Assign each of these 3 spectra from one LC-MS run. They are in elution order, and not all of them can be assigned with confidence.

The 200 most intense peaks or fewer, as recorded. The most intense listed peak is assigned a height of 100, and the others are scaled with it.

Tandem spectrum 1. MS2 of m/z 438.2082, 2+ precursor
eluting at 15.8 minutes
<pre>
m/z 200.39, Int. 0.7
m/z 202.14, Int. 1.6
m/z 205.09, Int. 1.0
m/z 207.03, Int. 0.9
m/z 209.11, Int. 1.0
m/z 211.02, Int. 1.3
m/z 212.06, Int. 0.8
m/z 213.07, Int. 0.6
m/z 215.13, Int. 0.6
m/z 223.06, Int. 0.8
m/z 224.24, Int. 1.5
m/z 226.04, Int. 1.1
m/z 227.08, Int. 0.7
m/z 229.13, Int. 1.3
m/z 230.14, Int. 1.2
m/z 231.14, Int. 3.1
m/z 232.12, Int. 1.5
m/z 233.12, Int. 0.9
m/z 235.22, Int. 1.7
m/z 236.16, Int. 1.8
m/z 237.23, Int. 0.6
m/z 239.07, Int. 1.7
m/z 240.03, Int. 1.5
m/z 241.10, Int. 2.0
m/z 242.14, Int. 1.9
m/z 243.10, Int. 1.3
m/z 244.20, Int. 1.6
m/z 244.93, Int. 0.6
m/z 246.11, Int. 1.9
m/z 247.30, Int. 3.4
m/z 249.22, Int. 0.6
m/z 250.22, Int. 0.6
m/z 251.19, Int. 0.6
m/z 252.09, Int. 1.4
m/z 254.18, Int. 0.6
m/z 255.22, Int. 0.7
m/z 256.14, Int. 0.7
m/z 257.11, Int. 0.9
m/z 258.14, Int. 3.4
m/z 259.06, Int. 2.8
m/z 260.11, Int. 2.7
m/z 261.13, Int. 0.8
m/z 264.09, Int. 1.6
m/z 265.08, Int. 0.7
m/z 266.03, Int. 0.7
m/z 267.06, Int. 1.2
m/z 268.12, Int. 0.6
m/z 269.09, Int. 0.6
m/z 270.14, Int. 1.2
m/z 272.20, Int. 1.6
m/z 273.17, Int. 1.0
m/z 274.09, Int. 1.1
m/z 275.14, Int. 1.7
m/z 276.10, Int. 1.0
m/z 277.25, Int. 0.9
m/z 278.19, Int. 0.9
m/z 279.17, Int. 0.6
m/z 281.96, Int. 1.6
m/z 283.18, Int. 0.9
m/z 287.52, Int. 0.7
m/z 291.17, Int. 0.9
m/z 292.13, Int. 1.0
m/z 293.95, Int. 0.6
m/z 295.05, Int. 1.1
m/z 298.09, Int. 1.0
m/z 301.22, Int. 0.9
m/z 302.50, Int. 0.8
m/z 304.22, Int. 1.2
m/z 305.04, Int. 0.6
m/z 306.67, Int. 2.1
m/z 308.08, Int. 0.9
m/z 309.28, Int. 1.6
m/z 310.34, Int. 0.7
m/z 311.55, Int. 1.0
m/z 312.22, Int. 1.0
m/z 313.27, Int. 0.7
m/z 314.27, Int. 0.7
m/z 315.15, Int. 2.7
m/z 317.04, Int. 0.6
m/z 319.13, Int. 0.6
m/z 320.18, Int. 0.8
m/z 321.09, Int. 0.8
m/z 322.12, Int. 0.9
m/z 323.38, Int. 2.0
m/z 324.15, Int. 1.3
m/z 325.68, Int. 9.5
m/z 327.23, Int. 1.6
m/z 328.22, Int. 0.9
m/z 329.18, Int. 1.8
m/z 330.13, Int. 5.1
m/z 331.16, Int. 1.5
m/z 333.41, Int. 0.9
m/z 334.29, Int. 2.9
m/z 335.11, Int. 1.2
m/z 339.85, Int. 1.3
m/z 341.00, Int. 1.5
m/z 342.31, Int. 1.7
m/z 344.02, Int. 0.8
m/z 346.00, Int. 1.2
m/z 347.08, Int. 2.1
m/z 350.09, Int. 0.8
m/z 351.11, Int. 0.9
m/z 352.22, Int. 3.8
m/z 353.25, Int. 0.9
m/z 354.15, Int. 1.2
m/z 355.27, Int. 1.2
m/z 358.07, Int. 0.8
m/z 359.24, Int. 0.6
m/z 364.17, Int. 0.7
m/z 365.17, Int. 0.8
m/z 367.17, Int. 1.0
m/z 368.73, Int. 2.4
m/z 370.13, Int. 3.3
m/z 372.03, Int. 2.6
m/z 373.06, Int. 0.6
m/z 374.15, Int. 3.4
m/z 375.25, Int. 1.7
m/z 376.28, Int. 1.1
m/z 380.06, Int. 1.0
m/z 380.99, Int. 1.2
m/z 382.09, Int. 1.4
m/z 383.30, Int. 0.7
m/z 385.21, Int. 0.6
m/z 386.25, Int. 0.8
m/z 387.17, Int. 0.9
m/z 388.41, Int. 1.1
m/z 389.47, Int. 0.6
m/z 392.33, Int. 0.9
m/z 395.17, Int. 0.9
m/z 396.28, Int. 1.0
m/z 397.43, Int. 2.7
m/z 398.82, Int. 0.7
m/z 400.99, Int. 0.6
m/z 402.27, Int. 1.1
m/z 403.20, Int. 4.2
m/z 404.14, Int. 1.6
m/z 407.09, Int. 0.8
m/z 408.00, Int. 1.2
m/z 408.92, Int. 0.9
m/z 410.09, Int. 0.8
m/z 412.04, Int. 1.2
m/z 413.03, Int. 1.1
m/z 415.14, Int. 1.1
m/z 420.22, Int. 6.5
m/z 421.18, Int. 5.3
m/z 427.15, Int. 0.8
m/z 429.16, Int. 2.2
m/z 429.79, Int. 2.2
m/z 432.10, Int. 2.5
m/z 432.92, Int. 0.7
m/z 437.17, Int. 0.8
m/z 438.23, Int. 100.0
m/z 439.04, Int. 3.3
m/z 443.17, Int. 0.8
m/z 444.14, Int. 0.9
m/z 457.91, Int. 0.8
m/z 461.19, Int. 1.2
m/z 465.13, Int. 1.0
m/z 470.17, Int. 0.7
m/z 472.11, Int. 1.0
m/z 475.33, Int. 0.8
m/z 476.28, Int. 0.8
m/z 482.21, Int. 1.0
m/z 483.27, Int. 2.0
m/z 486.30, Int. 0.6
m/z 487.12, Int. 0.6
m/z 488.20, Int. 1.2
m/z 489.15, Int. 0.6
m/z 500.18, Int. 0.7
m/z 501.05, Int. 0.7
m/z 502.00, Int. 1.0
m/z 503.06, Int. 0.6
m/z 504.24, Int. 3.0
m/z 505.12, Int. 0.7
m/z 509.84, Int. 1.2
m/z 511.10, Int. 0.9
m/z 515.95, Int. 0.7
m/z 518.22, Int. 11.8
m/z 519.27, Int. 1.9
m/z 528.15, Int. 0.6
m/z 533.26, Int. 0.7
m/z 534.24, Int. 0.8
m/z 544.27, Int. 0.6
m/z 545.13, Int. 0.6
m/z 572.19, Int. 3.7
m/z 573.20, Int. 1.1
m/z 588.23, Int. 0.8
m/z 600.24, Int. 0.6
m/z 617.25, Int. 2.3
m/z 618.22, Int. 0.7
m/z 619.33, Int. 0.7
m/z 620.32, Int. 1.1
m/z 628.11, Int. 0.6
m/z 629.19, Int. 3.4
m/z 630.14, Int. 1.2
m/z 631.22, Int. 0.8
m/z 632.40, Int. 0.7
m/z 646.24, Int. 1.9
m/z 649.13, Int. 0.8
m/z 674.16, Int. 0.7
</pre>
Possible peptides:
  QENDELK (confidence 25%)
Ions assigned: 258.14 b2 | 504.24 y4 | 372.03 b3 | 429.16 parent-H2O++ | 241.10 b2-NH3 | 505.12 y4 isotope | 373.06 b3 isotope

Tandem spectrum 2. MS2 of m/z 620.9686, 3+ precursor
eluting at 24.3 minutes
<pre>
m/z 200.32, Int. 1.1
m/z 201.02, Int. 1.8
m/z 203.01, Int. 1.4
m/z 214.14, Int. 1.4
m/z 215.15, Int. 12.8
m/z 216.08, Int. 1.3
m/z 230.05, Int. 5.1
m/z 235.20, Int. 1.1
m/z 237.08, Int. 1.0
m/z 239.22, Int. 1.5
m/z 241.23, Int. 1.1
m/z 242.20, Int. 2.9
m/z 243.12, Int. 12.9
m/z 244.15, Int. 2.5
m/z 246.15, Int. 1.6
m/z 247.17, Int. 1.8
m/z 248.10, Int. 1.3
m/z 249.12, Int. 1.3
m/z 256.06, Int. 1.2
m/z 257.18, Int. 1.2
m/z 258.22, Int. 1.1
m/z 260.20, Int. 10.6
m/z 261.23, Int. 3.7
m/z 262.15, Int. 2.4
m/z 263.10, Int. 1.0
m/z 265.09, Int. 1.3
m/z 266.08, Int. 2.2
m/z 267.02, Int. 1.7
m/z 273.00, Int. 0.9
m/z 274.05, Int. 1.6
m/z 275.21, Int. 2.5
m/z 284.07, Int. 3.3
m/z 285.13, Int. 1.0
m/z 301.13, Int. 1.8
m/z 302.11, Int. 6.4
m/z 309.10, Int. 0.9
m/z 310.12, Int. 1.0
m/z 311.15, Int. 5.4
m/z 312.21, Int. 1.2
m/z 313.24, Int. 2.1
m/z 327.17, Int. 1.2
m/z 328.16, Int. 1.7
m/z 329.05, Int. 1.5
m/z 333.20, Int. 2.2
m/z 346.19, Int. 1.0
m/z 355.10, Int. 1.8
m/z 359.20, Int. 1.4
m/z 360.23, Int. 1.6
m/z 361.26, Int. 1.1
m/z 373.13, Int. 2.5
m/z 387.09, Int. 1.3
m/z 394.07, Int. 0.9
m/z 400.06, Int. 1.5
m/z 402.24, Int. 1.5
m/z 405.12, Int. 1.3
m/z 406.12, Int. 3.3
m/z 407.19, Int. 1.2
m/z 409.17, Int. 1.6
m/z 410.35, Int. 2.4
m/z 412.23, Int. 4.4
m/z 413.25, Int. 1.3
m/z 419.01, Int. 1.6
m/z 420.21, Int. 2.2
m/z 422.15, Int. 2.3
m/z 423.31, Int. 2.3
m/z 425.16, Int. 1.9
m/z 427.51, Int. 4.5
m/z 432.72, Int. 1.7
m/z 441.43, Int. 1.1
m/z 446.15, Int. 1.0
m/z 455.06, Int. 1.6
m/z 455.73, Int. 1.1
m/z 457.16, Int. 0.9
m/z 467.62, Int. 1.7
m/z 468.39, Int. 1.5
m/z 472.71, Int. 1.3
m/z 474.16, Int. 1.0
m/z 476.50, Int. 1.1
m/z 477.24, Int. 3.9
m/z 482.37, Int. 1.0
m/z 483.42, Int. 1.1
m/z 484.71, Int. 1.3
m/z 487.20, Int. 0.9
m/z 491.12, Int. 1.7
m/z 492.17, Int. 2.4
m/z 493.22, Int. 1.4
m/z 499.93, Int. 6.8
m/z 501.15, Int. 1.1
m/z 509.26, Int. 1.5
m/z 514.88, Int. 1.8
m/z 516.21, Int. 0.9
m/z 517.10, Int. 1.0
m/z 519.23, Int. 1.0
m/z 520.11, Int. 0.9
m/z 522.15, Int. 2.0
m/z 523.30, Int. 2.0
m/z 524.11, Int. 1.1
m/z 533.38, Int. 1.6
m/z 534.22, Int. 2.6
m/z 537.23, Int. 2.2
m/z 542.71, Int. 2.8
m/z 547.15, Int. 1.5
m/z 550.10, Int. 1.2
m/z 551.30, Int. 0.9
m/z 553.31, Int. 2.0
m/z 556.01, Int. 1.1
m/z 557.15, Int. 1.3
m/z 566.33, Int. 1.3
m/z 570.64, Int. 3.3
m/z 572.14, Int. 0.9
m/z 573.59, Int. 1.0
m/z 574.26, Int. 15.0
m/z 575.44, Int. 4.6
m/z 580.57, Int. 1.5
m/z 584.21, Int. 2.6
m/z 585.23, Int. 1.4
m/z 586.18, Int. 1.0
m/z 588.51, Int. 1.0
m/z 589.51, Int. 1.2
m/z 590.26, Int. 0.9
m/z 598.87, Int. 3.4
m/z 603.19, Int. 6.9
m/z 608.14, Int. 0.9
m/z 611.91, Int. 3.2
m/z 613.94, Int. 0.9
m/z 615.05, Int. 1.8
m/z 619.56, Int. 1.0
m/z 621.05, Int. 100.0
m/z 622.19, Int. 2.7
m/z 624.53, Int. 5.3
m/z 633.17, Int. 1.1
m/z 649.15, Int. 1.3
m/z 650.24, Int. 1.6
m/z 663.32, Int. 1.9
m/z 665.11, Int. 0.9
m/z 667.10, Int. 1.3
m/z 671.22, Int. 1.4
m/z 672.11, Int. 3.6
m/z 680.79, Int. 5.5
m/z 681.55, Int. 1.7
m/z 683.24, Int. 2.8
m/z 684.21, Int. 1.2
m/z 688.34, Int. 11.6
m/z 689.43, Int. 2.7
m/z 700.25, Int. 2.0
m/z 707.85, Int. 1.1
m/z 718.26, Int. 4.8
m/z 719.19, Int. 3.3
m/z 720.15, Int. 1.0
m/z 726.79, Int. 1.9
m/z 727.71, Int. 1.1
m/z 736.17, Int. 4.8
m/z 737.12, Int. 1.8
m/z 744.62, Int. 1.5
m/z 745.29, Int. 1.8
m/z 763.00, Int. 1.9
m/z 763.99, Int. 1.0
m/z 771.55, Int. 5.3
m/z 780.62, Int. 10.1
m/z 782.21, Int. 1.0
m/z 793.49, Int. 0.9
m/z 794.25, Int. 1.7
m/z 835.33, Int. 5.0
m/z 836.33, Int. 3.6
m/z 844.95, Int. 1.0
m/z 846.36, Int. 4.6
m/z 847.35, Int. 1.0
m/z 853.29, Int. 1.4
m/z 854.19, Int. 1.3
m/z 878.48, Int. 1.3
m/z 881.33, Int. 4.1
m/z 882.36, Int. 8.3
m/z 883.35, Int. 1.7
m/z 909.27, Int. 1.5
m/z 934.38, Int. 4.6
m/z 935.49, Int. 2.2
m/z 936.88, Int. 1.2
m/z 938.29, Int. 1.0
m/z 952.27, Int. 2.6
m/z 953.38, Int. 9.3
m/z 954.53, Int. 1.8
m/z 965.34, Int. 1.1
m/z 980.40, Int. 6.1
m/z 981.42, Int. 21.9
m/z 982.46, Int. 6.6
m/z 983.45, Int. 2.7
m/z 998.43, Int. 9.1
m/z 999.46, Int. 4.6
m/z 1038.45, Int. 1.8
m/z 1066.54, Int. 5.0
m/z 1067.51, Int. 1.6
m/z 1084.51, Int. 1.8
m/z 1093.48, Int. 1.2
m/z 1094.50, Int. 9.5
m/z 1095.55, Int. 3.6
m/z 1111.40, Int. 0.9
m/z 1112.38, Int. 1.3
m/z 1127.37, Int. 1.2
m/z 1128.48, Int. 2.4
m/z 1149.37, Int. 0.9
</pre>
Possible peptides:
  DGEAQLYTHYVGDHKK (confidence 99%)
Mods: none
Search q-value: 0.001
Ions assigned: 780.62 y13++ | 302.11 b3 | 680.79 y11++ | 624.53 y10++ | 846.36 y7 | 412.23 y3 | 284.07 b3-H2O | 542.71 y9++ | 683.24 y6 | 584.21 y5 | 275.21 y2 | 373.13 b4 | 492.17 y8++ | 355.10 b4-H2O | 1084.51 y9 | 413.25 y3 isotope | 878.48 b8 | 684.21 y6 isotope | 847.35 y7 isotope

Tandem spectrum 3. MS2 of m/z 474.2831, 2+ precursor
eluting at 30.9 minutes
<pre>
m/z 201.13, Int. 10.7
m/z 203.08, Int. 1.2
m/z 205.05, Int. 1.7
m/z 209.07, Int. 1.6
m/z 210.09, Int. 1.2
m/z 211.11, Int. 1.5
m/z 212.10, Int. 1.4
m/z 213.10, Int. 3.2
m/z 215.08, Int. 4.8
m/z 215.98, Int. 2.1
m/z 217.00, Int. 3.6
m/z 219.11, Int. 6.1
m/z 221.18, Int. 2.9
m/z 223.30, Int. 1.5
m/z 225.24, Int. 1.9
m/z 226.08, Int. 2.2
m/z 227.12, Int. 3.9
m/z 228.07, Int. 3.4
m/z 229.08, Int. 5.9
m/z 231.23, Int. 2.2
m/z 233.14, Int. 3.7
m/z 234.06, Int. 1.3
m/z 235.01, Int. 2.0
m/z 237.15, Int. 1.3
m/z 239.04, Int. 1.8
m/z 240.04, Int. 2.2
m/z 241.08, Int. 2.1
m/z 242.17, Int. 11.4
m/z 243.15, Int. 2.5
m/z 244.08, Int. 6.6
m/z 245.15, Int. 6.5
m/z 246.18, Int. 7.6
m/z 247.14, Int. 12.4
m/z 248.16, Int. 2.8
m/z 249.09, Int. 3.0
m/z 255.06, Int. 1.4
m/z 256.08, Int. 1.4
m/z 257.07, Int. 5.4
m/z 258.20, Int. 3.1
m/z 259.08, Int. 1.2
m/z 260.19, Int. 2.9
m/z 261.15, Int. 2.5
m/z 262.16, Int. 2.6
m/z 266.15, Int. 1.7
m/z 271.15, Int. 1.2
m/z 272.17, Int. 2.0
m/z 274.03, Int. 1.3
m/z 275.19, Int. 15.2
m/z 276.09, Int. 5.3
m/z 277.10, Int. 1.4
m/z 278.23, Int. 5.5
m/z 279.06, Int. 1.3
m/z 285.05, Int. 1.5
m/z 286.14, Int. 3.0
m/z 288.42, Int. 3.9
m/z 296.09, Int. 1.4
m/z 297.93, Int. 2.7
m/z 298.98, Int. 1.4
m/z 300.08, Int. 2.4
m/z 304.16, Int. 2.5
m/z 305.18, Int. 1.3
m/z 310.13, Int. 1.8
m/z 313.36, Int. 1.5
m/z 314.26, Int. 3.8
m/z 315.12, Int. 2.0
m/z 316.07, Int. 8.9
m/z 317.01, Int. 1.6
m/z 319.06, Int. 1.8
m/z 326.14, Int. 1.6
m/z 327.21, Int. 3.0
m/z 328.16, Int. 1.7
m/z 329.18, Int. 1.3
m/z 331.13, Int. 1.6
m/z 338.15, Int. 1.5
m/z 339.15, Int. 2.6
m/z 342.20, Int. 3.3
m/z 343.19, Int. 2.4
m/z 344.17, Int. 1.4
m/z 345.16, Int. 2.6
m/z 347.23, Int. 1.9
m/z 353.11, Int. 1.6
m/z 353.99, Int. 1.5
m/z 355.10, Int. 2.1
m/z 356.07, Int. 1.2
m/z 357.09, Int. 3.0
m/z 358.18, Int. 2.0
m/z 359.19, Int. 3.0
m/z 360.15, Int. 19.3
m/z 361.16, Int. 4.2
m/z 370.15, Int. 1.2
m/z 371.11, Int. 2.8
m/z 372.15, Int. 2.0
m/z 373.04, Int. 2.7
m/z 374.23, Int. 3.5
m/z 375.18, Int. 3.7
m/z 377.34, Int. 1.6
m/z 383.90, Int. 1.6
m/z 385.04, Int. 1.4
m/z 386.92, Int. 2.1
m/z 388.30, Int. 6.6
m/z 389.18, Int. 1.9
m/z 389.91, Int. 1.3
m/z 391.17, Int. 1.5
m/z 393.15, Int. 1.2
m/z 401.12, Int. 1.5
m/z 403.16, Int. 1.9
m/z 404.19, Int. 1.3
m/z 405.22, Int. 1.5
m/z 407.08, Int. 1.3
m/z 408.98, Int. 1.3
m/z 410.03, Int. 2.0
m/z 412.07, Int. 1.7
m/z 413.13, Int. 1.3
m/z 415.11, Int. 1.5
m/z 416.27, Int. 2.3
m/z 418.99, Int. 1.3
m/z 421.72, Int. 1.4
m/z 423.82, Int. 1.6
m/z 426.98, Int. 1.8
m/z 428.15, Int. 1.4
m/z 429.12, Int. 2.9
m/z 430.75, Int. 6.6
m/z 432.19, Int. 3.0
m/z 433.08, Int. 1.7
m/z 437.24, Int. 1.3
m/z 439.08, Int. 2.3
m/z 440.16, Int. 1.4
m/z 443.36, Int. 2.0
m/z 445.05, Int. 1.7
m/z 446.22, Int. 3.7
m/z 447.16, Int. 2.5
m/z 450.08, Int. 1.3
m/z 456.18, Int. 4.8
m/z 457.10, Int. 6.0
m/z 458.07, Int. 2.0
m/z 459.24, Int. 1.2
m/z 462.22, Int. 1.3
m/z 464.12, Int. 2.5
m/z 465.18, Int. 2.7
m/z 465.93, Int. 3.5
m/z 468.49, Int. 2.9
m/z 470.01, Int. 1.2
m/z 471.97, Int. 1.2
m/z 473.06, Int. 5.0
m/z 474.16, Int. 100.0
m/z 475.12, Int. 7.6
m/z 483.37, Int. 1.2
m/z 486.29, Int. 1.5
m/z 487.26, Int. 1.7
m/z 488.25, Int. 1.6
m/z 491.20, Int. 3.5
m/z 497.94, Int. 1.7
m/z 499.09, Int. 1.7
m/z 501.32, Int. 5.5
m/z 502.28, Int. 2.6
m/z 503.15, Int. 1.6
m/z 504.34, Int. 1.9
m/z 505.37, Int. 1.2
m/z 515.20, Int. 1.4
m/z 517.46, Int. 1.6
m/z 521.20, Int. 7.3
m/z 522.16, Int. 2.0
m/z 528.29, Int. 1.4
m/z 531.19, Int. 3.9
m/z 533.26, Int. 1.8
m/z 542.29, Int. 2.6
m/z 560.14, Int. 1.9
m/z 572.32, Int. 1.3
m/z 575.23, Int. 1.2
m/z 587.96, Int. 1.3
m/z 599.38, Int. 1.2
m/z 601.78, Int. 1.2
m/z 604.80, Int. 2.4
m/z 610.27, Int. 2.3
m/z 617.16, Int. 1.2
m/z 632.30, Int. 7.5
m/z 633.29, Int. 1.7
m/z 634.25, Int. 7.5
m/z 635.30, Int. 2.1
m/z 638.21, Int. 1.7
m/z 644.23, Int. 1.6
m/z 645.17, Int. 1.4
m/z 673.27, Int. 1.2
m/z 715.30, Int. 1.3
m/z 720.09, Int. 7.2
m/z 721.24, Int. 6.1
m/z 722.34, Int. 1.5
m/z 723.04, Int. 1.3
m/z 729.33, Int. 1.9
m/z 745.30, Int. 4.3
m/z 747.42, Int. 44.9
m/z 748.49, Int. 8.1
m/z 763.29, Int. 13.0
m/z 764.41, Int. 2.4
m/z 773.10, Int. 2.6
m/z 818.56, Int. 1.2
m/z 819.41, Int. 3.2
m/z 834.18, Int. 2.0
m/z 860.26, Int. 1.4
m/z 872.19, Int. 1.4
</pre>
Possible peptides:
  SIDMLIKK (confidence 95%)
Mods: none
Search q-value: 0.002
Ions assigned: 747.42 y6 | 275.19 y2 | 201.13 b2 | 316.07 b3 | 748.49 y6 isotope | 632.30 y5 | 430.75 y7++ | 388.30 y3 | 501.32 y4 | 389.18 y3 isotope | 633.29 y5 isotope

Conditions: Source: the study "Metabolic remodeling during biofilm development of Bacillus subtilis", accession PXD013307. Taxon: Bacillus subtilis subsp. subtilis NCIB 3610 = ATCC 6051 = DSM 10. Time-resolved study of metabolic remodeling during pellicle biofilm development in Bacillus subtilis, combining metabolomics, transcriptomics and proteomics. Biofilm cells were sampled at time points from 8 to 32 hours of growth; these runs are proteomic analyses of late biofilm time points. Protein cleavage by trypsin. Fragmentation was carried out by HCD. MS2 resolution: low (0.5 m/z tolerance).